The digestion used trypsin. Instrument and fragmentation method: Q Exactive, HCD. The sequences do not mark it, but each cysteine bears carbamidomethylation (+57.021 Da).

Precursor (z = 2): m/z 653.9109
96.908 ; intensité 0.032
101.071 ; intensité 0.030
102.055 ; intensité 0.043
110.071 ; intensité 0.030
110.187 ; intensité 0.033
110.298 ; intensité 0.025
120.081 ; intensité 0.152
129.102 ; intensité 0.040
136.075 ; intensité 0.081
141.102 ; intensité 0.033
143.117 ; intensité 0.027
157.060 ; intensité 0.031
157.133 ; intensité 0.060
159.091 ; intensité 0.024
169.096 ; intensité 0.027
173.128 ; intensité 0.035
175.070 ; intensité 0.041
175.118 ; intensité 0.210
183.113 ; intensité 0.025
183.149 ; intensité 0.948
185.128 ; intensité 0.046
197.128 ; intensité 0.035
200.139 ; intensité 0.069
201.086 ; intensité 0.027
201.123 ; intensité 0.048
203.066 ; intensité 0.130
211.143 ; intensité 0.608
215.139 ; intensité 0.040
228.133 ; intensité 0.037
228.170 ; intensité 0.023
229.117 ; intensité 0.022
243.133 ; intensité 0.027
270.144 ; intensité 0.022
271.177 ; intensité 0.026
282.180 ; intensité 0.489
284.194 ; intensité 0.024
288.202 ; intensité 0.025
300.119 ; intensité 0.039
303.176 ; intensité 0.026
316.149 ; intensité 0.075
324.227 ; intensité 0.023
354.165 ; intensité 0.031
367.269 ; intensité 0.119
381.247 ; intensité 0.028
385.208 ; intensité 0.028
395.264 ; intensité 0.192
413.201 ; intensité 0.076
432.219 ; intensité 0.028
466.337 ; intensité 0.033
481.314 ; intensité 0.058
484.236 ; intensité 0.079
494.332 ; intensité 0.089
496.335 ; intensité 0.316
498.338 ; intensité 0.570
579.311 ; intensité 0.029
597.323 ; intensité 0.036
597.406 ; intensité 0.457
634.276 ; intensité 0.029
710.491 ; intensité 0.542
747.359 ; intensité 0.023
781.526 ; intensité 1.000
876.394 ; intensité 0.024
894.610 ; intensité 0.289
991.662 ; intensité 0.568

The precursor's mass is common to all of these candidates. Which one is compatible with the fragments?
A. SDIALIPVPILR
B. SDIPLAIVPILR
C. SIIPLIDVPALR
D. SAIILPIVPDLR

The peptide is SDIPLAIVPILR (B).

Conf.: firm
Assigned peaks: 157.133 is internal LA-CO | 175.070 is a2+ | 175.118 is y1+ | 183.149 is internal IP-CO | 185.128 is internal LA | 197.128 is internal VP | 201.123 is internal DI-CO | 203.066 is b2+ | 211.143 is internal IP | 229.117 is internal DI | 271.177 is y2-NH3+ | 282.180 is internal PLA | 284.194 is internal AIV | 288.202 is y2+ | 316.149 is b3+ | 324.227 is internal IPL | 381.247 is internal AIVP | 385.208 is a4+ | 395.264 is internal IPLA | 413.201 is b4+ | 481.314 is y4-NH3+ | 494.332 is internal PLAIV | 496.335 is y9++ | 498.338 is y4+ | 579.311 is b6-H2O+ | 597.323 is b6+ | 597.406 is y5+ | 710.491 is y6+ | 781.526 is y7+ | 894.610 is y8+ | 991.662 is y9+